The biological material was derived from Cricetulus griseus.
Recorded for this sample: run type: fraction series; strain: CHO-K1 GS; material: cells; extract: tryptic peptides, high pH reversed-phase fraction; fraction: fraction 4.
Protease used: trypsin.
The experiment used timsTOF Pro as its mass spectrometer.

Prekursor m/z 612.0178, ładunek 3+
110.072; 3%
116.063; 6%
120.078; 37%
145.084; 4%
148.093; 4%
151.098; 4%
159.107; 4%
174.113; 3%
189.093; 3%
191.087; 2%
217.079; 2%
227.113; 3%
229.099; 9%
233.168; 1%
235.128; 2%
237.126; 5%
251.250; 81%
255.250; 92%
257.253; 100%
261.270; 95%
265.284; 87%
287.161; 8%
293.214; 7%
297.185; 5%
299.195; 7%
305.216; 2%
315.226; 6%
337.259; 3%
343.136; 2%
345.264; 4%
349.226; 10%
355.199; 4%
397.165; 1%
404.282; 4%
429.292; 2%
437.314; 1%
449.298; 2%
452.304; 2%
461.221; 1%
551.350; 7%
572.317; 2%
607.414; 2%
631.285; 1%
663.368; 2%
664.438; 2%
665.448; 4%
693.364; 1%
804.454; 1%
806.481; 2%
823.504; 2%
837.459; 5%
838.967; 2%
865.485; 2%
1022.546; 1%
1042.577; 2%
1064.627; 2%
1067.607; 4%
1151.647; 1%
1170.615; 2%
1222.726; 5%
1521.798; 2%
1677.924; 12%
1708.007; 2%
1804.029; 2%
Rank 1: (tmtpro)-VFLMSESEK(tmtpro)R
Confidence: 90%
Other contenders: none close
Elemental formula: C69[13C]14H138N16[15N]4O23S
Precursor error: +0.0 ppm
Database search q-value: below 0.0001
Taxon: Cricetulus griseus
Neutral mass: 1833.032 Da
Order taken from the database: M4-E6, S7-E8, K9-R10
Peak labels:
607.41: y2
823.50: y4
1170.62: y7
404.28: b1
551.35: b2
664.44: b3
806.48: y4-NH3
1022.55: y6-NH3
120.08: immonium F
305.22: intact tag